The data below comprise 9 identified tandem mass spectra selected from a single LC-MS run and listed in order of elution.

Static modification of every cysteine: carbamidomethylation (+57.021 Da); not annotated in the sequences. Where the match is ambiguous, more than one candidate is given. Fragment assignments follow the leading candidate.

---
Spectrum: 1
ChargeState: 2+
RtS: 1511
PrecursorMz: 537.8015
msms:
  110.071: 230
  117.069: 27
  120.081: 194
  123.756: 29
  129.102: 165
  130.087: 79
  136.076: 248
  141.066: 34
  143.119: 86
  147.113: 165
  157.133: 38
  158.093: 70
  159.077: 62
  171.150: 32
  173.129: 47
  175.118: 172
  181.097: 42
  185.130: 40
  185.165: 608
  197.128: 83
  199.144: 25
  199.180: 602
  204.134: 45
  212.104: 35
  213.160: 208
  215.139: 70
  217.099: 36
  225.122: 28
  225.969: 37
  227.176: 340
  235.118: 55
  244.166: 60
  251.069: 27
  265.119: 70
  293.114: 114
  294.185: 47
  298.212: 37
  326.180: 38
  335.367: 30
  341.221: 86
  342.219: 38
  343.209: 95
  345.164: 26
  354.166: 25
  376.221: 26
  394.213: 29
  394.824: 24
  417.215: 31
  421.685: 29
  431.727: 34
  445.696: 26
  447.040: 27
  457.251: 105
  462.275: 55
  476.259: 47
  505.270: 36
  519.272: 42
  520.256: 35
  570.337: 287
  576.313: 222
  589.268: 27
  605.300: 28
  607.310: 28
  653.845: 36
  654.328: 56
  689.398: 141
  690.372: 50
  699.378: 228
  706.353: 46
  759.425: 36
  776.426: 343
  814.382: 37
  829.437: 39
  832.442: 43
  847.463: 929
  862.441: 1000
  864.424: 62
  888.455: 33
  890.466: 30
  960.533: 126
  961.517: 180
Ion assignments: 175.118 is y1, 343.209 is y3, 457.251 is y4, 570.337 is y5, 699.378 is y6, 862.441 is y7, 431.727 is y7++, 961.517 is y8, 213.160 is b2, 376.221 is b3, 505.270 is b4, 829.437 is b7, 158.093 is y1-NH3, 326.180 is y3-NH3, 185.165 is a2, 136.076 is immonium Y
Best candidate: IVYELNPAR
Confidence: 99%

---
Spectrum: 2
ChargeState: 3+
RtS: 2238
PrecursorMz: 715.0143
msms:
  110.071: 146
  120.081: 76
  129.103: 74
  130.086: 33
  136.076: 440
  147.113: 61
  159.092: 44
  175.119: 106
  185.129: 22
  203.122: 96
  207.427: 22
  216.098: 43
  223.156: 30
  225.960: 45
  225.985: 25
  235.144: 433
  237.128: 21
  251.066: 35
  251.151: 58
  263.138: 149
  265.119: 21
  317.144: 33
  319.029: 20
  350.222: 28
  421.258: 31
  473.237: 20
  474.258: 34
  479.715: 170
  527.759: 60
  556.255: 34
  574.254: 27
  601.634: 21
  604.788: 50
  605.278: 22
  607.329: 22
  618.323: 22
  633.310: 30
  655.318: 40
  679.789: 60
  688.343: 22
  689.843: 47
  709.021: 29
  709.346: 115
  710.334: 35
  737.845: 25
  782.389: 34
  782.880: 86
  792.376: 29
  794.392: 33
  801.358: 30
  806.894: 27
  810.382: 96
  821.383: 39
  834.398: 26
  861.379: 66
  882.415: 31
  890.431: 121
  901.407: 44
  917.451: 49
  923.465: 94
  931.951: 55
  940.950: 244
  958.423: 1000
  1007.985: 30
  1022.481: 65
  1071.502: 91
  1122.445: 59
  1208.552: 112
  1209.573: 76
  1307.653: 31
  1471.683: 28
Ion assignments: 175.119 is y1, 861.379 is y8, 958.423 is y9, 479.715 is y9++, 1071.502 is y10, 1208.552 is y11, 604.788 is y11++, 1307.653 is y12, 689.843 is y13++, 782.880 is y14++, 890.431 is y16++, 940.950 is y17++, 1022.481 is y18++, 263.138 is b2, 931.951 is y17-H2O++, 917.451 is b8-H2O, 527.759 is b9-H2O++, 633.310 is b11-NH3++, 235.144 is a2, 709.021 is prec-H2O+++, 709.346 is prec-NH3+++, 216.098 is internal-TN, 223.156 is internal-HI-CO, 251.151 is internal-HI, 265.119 is internal-YT, 317.144 is internal-TNT, 350.222 is internal-VHI, 421.258 is internal-AVHI, 110.071 is immonium H, 136.076 is immonium Y, 159.092 is immonium W
Best candidate: VYTNTWAVHIPGGQEEADR
Confidence: 99%

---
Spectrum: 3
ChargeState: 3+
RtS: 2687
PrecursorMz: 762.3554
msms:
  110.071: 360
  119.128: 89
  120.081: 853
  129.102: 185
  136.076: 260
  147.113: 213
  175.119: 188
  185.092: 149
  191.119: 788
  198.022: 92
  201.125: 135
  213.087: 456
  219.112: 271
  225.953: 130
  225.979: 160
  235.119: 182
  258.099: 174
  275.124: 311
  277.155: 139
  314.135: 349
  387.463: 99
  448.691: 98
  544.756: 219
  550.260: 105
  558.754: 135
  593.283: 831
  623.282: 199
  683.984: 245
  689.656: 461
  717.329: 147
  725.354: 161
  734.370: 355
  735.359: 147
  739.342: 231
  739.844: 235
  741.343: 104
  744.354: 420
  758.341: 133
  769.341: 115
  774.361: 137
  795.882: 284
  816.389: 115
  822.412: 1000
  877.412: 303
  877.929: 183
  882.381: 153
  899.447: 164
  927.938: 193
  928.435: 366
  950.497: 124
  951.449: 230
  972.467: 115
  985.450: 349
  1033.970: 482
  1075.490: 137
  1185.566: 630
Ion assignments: 175.119 is y1, 725.354 is y7, 822.412 is y8, 951.449 is y9, 544.756 is y10++, 1185.566 is y11, 593.283 is y11++, 739.342 is y13++, 795.882 is y14++, 877.412 is y15++, 927.938 is y16++, 985.450 is y17++, 1033.970 is y18++, 689.656 is y18+++, 219.112 is b2, 191.119 is a2, 185.092 is internal-PD-CO, 213.087 is internal-PD, 235.119 is internal-PH, 277.155 is internal-YL, 314.135 is internal-PDT, 110.071 is immonium H, 120.081 is immonium F, 136.076 is immonium Y, 739.844 is y13++ 13C, 928.435 is y16++ 13C
Best candidate: AFPDTYLYEPHEPTSASGFR
Confidence: 99%

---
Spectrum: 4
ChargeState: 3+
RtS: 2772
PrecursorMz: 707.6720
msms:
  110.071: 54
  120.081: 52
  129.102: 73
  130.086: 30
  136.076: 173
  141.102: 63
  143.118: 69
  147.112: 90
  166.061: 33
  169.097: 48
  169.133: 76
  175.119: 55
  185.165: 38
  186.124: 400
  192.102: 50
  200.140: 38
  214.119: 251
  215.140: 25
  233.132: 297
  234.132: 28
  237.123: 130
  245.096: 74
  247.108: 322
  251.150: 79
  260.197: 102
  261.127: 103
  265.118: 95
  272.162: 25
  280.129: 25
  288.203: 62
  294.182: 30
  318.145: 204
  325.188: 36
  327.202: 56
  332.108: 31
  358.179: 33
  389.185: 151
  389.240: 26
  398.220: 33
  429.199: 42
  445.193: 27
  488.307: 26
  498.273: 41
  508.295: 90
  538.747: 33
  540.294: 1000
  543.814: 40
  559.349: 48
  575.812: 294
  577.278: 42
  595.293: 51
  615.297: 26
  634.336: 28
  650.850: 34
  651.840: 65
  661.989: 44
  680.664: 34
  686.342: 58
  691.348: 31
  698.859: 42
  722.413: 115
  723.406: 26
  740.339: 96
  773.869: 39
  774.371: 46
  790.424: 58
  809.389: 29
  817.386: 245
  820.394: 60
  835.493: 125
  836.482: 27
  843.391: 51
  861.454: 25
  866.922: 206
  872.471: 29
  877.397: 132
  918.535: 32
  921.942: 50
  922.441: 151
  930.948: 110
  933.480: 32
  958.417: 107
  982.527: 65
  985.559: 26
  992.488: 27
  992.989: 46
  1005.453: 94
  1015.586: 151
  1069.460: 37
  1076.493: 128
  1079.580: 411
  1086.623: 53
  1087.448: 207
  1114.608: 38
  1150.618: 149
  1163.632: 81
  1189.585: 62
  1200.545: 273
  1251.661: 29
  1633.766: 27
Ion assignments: 175.119 is y1, 288.203 is y2, 577.278 is y4, 740.339 is y5, 877.397 is y6, 1005.453 is y7, 1076.493 is y8, 538.747 is y8++, 1189.585 is y9, 595.293 is y9++, 651.840 is y10++, 773.869 is y12++, 1633.766 is y13, 817.386 is y13++, 866.922 is y14++, 930.948 is y15++, 261.127 is b2, 389.185 is b3, 691.348 is b12++, 921.942 is y15-H2O++, 922.441 is y15-NH3++, 325.188 is b3-CH4SO, 233.132 is a2, 686.342 is prec-CH4SO+++, 332.108 is internal-SED, 445.193 is internal-SEDL, 110.071 is immonium H, 136.076 is immonium Y, 774.371 is y12++ 13C
Best candidate: M(+15.99)LQVSEDLLAQHYCELR
Confidence: 99%
Another precursor seems to contribute: YTAPM(+15.99)IYAVELK/2 at m/z 707.86, with 147.112 is y1, 260.197 is y2, 265.118 is b2, 389.240 is y3, 488.307 is y4, 559.349 is y5, 722.413 is y6, 835.493 is y7, 982.527 is y8, 1079.580 is y9, 1150.618 is y10, 1251.661 is y11

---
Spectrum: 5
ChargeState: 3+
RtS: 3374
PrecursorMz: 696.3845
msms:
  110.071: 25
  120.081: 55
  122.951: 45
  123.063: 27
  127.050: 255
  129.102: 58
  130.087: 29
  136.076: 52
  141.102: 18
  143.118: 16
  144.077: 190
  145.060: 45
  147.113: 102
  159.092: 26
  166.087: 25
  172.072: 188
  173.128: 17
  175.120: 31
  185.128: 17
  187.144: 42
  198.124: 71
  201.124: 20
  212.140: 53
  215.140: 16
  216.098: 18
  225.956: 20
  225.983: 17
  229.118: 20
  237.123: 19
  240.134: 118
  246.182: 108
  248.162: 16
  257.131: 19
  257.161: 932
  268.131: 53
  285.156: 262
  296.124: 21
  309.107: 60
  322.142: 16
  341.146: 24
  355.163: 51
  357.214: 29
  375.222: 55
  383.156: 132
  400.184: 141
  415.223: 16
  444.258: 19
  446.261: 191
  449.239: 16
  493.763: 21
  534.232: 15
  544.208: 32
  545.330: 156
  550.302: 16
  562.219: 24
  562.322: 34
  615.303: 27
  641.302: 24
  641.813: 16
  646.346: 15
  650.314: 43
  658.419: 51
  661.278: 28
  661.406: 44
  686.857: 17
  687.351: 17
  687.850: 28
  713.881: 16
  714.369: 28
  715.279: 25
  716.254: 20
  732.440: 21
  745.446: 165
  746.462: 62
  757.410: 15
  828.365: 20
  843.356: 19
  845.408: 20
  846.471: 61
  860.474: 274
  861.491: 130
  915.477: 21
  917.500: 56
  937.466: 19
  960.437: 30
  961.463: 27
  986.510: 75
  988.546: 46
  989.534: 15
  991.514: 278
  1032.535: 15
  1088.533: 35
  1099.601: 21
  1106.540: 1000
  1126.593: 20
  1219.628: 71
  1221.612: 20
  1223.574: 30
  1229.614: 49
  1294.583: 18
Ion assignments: 147.113 is y1, 248.162 is y2, 562.322 is y5, 846.471 is y8, 917.500 is y9, 988.546 is y10, 757.410 is b7, 915.477 is b9, 986.510 is b10, 493.763 is b10++, 1099.601 is b11, 550.302 is b11++, 713.881 is b15++, 129.102 is y1-H2O, 130.087 is y1-NH3, 415.223 is y8-NH3++, 198.124 is b2-H2O, 449.239 is b9-H2O++
Best candidate: SKLEDIASAALAANAVSQVTK
Confidence: 90%

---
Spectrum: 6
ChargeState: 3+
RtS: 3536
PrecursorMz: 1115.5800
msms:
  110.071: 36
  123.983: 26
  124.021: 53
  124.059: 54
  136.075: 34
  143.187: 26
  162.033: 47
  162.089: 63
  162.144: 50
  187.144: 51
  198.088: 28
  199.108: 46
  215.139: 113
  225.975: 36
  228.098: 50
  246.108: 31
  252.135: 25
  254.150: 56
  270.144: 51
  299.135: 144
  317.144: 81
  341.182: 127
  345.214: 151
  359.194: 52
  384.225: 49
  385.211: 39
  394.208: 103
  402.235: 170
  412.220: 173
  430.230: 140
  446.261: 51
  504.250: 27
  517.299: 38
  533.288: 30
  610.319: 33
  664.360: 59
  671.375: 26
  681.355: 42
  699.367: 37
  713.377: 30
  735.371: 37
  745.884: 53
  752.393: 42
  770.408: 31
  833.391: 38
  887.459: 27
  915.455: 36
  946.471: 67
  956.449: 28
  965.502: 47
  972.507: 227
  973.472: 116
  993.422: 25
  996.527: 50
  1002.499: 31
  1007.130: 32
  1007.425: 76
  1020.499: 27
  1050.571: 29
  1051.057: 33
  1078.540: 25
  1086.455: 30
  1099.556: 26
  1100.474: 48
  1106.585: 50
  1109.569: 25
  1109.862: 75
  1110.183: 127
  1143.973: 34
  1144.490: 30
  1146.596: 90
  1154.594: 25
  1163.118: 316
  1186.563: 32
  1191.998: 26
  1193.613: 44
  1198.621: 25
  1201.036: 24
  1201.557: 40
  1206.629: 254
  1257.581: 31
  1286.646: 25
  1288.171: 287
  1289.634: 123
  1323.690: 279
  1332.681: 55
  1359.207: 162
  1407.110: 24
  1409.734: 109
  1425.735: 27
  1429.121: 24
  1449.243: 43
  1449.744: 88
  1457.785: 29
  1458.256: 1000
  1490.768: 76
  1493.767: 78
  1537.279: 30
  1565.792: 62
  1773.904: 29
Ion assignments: 345.214 is y3, 446.261 is y4, 517.299 is y5, 664.360 is y6, 1106.585 is y10, 1193.613 is y11, 1490.768 is y14, 745.884 is y14++, 1773.904 is y17, 887.459 is y17++, 965.502 is y18++, 1050.571 is y20++, 1163.118 is y22++, 1206.629 is y23++, 1288.171 is y24++, 1323.690 is y25++, 1359.207 is y26++, 1409.734 is y27++, 1458.256 is y28++, 1493.767 is y29++, 1537.279 is y30++, 1565.792 is y31++, 215.139 is b2, 359.194 is b4, 430.230 is b5, 699.367 is b8, 770.408 is b9, 1020.499 is b11, 1154.594 is y22-NH3++, 1449.243 is y28-H2O++, 1449.744 is y28-NH3++, 254.150 is b3-H2O, 341.182 is b4-H2O, 412.220 is b5-H2O, 610.319 is b7-H2O, 681.355 is b8-H2O, 752.393 is b9-H2O, 915.455 is b10-H2O, 1002.499 is b11-H2O, 1099.556 is b12-H2O, 1332.681 is b27-NH3++, 187.144 is a2, 402.235 is a5, 671.375 is a8, 1109.569 is prec-H2O+++, 199.108 is internal-PT, 228.098 is internal-TGS-H2O, 246.108 is internal-TGS, 252.135 is internal-APT-H2O, 270.144 is internal-APT, 317.144 is internal-TGSA, 136.075 is immonium Y
Best candidate: LTGSAPTAAYSPQGLRPSVPAESPTMIFATPTK
Confidence: 99%

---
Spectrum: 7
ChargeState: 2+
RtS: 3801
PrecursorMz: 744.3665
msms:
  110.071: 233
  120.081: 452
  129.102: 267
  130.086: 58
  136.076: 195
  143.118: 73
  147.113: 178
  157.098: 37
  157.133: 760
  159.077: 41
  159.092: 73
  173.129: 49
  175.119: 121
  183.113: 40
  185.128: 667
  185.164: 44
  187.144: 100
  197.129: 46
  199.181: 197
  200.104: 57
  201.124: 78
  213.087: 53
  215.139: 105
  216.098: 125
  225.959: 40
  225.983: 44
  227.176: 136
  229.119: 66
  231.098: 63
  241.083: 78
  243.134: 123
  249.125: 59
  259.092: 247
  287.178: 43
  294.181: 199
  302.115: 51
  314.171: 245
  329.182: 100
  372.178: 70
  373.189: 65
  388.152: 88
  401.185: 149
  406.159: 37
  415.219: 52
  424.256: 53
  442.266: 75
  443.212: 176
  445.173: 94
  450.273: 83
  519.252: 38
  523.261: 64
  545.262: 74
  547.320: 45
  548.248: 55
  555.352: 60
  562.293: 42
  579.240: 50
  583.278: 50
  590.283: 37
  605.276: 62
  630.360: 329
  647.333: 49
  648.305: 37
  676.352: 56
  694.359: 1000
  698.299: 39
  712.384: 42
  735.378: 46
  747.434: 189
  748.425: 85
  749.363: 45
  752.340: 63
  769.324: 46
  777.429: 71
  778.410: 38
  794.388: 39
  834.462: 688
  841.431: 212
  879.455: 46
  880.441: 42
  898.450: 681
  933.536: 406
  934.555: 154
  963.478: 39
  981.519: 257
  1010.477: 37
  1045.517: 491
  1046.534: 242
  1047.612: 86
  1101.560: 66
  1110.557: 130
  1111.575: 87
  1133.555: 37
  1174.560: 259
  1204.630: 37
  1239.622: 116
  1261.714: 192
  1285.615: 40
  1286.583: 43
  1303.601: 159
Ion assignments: 147.113 is y1, 294.181 is y2, 450.273 is y4, 694.359 is y6, 841.431 is y7, 898.450 is y8, 1045.517 is y9, 523.261 is y9++, 1174.560 is y10, 1303.601 is y11, 185.128 is b2, 314.171 is b3, 443.212 is b4, 590.283 is b5, 129.102 is y1-H2O, 130.086 is y1-NH3, 630.360 is y6-CH4SO, 777.429 is y7-CH4SO, 981.519 is y9-CH4SO, 1110.557 is y10-CH4SO, 1286.583 is y11-NH3, 157.133 is a2, 415.219 is a4, 157.098 is internal-GV, 215.139 is internal-LE-CO, 231.098 is internal-EE-CO, 241.083 is internal-EE-H2O, 243.134 is internal-LE, 259.092 is internal-EE, 302.115 is internal-PM(+15.99)G, 372.178 is internal-LEE, 388.152 is internal-EEF-H2O, 401.185 is internal-PM(+15.99)GV, 406.159 is internal-EEF, 120.081 is immonium F
Best candidate: ALEEFGFPM(+15.99)GVFK
Confidence: 99%
Another precursor seems to contribute: LISQIVSSITASLR/2 at m/z 744.44, with 175.119 is y1, 227.176 is b2, 442.266 is b4, 547.320 is y5, 555.352 is b5, 747.434 is y7, 834.462 is y8, 933.536 is y9, 1261.714 is y12

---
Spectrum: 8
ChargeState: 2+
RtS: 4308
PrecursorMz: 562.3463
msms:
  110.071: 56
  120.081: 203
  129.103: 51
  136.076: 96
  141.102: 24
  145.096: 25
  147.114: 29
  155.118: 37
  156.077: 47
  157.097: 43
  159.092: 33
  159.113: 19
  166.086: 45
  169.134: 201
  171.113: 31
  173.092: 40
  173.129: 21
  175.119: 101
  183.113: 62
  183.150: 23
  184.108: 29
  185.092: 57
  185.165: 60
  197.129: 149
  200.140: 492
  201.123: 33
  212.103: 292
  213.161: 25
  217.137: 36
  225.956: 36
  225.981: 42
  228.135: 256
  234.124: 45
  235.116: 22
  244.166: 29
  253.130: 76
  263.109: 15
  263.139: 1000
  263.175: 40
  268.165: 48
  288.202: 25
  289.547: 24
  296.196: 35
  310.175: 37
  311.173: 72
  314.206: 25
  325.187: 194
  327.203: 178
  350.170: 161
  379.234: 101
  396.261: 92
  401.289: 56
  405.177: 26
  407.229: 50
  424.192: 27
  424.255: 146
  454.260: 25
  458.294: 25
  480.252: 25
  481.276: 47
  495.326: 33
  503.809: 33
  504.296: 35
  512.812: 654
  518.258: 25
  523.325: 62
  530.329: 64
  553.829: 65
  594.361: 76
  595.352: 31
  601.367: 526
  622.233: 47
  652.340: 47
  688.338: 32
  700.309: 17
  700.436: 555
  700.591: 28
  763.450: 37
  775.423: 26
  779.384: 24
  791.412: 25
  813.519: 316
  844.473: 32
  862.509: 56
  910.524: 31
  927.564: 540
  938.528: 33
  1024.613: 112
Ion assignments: 175.119 is y1, 288.202 is y2, 401.289 is y3, 530.329 is y4, 601.367 is y5, 700.436 is y6, 813.519 is y7, 927.564 is y8, 1024.613 is y9, 512.812 is y9++, 197.129 is b2, 311.173 is b3, 424.255 is b4, 523.325 is b5, 594.361 is b6, 503.809 is y9-H2O++, 504.296 is y9-NH3++, 407.229 is b4-NH3, 169.134 is a2, 396.261 is a4, 495.326 is a5, 553.829 is prec-NH3++, 171.113 is internal-VA, 184.108 is internal-PN-CO, 185.165 is internal-LV-CO, 200.140 is internal-NL-CO, 212.103 is internal-PN, 213.161 is internal-LV, 228.135 is internal-NL, 325.187 is internal-PNL, 327.203 is internal-NLV
Best candidate: VPNLVAELLR
Confidence: 99%

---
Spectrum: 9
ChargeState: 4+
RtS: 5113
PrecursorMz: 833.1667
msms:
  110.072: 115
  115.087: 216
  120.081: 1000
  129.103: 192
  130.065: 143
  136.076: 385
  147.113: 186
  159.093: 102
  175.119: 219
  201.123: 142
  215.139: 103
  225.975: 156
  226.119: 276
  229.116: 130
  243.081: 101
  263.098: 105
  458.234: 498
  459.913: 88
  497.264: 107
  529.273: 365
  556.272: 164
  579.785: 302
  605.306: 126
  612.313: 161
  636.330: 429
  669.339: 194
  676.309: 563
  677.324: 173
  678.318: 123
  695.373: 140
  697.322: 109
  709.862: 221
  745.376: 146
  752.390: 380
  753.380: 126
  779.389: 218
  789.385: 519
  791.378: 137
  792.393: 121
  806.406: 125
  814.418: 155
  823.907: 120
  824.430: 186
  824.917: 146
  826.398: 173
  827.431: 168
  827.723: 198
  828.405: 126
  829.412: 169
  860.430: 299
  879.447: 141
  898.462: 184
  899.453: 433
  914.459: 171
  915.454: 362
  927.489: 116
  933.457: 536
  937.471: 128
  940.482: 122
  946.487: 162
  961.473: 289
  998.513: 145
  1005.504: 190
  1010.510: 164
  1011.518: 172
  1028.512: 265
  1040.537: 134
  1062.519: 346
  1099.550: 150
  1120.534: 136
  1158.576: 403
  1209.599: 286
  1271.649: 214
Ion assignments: 175.119 is y1, 458.234 is y4, 529.273 is y5, 676.309 is y6, 789.385 is y7, 860.430 is y8, 961.473 is y9, 1062.519 is y10, 1209.599 is y11, 605.306 is y11++, 556.272 is b5, 669.339 is b6, 933.457 is b8, 1158.576 is b10, 1271.649 is b11, 612.313 is y6-CH4SO, 752.390 is b7-H2O, 915.454 is b8-H2O, 201.123 is internal-LS, 215.139 is internal-LT, 226.119 is internal-PQ, 120.081 is immonium F, 136.076 is immonium Y
Best candidate: TPDEILTYPQLFAAGM(+15.99)LSGVFTTAIM(+15.99)APGER
Confidence: 85%

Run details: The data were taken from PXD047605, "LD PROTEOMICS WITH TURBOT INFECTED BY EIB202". Organism: Scophthalmus maximus. Liver homogenised in sucrose buffer, lipid droplets purified by ultracentrifugation and washing, proteins extracted; 4D label-free LC-MS/MS on Q Exactive HF. Experimental condition: material: liver lipid droplets; time: 48 hours post-injection; treatment: PBS injection (control). Protease for the digest: trypsin. Run on Q Exactive HF, fragmented with HCD.